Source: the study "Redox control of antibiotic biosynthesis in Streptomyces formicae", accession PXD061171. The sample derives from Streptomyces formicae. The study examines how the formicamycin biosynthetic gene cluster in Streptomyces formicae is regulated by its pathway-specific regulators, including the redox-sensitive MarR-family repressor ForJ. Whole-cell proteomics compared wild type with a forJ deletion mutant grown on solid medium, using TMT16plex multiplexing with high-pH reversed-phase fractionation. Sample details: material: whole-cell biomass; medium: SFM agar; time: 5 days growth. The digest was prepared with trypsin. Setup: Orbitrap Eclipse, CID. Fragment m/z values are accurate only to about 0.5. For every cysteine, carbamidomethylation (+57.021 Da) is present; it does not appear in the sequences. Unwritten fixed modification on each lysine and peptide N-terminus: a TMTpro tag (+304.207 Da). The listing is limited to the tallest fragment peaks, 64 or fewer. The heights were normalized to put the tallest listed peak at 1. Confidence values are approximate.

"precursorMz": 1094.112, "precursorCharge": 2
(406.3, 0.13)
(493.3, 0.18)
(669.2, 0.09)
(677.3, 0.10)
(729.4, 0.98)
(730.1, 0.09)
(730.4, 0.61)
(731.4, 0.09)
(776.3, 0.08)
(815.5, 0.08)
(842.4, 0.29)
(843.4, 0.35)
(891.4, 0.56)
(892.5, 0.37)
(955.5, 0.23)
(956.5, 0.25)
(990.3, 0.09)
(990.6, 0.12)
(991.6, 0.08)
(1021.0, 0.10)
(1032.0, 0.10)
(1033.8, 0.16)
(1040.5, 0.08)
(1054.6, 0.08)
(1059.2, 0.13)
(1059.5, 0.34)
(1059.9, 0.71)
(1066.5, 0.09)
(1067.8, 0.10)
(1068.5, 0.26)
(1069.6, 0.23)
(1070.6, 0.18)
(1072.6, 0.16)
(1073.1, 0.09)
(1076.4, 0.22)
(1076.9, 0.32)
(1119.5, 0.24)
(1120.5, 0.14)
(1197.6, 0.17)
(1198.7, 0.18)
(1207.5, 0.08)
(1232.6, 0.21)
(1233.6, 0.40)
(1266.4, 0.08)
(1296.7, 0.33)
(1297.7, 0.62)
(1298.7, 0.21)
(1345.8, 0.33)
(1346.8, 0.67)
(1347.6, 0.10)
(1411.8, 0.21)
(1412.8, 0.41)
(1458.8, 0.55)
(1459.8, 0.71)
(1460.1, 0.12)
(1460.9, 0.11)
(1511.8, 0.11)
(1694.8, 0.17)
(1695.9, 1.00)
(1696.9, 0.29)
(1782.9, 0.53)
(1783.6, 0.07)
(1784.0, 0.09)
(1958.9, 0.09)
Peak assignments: y7 729.4, y8 842.4, y9 955.5, y10 1068.5, y11 1197.6, y12 1296.7, y13 1411.8, y16 1694.8, b1 406.3, b2 493.3, b4 677.3, b5 776.3, b6 891.4, b7 990.6, b8 1119.5, b9 1232.6, b10 1345.8, b11 1458.8, b6 iso1 892.5, b7 iso1 991.6, b8 iso1 1120.5
Candidates, best first:
1. TSPSVDVEILLPAGSELR 99%
Monoisotopic mass: 2186.2119 Da; Share of listed intensity explained: 35%; Bond coverage: 10 of 17; Order not fixed by the main ion series: P3-S4, P12-R18